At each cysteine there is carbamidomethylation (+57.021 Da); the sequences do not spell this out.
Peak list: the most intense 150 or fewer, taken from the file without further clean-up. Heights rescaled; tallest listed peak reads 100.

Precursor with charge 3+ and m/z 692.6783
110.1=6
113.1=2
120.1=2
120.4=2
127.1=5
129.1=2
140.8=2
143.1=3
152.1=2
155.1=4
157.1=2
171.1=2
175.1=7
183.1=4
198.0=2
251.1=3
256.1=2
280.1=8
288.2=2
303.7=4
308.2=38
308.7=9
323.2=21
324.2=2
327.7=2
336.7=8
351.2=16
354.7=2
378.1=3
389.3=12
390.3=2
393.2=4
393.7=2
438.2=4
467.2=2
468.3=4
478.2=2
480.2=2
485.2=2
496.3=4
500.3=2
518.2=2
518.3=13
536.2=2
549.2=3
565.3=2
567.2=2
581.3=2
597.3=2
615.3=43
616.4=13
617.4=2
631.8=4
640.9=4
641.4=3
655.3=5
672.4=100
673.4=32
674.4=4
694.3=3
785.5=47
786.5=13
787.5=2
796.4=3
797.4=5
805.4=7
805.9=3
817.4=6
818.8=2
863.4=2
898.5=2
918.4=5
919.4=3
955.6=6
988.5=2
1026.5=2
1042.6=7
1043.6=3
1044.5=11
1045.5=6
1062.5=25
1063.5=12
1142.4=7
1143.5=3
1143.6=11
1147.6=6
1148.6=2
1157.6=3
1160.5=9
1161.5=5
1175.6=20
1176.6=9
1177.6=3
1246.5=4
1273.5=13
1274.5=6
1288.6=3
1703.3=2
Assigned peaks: none
Candidate peptides: no peptide assigned

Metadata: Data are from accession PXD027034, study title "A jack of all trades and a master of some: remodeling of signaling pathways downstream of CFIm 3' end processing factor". Origin (species): Homo sapiens. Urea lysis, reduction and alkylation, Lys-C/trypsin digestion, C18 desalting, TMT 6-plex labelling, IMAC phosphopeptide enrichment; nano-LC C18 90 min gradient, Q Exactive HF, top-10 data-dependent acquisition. What were the spectra measured on? Q Exactive HF. Fragments were measured at unit resolution, so match them within 0.5 m/z.